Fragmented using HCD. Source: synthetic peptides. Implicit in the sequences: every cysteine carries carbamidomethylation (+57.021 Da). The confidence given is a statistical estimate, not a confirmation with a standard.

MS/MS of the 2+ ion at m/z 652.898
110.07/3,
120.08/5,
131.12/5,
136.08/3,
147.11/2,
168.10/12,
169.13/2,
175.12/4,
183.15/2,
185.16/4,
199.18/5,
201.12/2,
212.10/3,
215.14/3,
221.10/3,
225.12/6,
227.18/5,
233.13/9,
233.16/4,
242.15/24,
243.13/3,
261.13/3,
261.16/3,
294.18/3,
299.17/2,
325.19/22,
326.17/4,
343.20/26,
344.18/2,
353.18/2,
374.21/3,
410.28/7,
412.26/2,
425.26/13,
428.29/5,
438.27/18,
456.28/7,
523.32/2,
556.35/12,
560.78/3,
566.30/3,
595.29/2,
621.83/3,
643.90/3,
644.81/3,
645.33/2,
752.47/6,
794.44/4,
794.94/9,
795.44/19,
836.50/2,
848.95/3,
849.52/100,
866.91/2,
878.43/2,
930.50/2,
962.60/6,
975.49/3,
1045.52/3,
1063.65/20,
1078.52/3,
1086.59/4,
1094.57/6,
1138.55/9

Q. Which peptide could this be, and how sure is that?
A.
1. LQTLPPVPLAQK [high, 99%]

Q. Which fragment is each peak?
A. 147.11 -> y1, 556.35 -> y5, 752.47 -> y7, 849.52 -> y8, 425.26 -> y8^2, 962.60 -> y9, 1063.65 -> y10, 242.15 -> b2, 343.20 -> b3, 456.28 -> b4, 523.32 -> y10-H2O^2, 225.12 -> b2-NH3, 325.19 -> b3-H2O, 326.17 -> b3-NH3, 438.27 -> b4-H2O, 428.29 -> a4, 643.90 -> parent-H2O^2, 215.14 -> internal TL, 294.18 -> internal PPV

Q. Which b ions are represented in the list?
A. b2, b3 and b4.

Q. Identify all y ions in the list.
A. y1, y5, y7, y8, y9 and y10.